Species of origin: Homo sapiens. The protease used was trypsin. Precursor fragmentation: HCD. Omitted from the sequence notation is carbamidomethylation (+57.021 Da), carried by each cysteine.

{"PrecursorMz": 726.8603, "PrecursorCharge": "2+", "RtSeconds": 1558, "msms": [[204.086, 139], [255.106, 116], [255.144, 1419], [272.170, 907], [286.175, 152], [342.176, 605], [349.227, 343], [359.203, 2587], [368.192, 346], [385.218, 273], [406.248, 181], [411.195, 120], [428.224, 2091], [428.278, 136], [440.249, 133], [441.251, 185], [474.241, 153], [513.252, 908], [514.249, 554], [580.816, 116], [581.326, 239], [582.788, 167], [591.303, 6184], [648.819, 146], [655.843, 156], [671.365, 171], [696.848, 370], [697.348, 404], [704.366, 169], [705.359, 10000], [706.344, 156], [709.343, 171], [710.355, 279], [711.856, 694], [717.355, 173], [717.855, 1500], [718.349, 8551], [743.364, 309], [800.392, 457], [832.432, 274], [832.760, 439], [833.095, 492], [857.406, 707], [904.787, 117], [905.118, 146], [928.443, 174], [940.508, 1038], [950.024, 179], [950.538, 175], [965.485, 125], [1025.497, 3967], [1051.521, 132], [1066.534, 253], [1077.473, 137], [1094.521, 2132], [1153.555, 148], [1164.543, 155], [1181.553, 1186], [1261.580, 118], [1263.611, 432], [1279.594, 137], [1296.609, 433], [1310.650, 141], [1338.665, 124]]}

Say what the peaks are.
255.144 y2-17; 272.170 y2; 342.176 y3-17; 359.203 y3; 411.195 b3-17; 428.224 b3; 474.241 b10-18^2; 513.252 y11^2; 582.788 y12-17^2; 591.303 y12^2; 648.819 y13^2; 710.355 b7; 717.855 prec-18^2; 718.349 prec-17^2; 743.364 y7; 800.392 y8; 857.406 y9; 928.443 y10; 965.485 b10; 1025.497 y11; 1094.521 b11; 1153.555 a12; 1181.553 b12; 1261.580 b13-17; 1279.594 y13-17

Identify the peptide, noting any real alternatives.
(+43.01)-LDRPAGGPSAESPR, probability 99%

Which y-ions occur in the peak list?
y2, y3, y7, y8, y9, y10, y11, y12 and y13.

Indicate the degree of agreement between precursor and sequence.
Calculated m/z 726.8631 implies an error of -3.9 ppm.

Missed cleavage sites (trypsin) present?
No missed sites.

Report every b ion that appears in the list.
b3, b7, b10, b11 and b12.